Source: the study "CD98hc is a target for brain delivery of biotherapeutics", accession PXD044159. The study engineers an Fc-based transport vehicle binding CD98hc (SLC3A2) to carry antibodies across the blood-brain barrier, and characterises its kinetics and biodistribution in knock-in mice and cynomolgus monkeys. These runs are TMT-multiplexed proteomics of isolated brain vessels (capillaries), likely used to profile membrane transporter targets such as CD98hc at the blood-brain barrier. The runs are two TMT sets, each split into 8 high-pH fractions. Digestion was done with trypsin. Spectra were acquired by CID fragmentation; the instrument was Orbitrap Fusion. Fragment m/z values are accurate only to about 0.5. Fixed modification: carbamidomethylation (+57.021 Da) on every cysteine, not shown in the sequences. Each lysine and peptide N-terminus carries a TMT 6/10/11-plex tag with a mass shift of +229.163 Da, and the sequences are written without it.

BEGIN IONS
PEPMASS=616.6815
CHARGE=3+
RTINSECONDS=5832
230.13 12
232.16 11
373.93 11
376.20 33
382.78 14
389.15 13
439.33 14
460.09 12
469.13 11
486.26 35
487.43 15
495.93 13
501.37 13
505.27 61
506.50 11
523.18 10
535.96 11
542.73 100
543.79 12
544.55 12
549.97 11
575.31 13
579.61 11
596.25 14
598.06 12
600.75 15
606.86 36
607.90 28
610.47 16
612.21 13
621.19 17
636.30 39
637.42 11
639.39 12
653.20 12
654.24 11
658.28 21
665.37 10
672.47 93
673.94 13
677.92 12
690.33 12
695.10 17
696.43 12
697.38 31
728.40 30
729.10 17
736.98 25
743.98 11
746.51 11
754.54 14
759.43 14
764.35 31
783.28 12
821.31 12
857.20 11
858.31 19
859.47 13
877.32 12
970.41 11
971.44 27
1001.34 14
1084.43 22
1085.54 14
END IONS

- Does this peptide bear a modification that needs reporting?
  Negative.

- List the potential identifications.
  EAASNGVLIQMEK - confident

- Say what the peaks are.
  376.20: y1 | 382.78: y4 2+ | 439.33: y5 2+ | 486.26: b8 2+ | 495.93: y6 2+ | 501.37: b3 | 505.27: y2 | 542.73: b9 2+ | 606.86: b10 2+ | 636.30: y3 | 637.42: y3 isotope | 672.47: b11 2+ | 764.35: y4 | 858.31: b7 | 877.32: y5 | 971.44: b8

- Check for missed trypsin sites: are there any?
  The peptide contains none.

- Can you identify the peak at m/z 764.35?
  Peak at m/z 764.35, assigned y4: the last 4 residues (QMEK), charge 1+.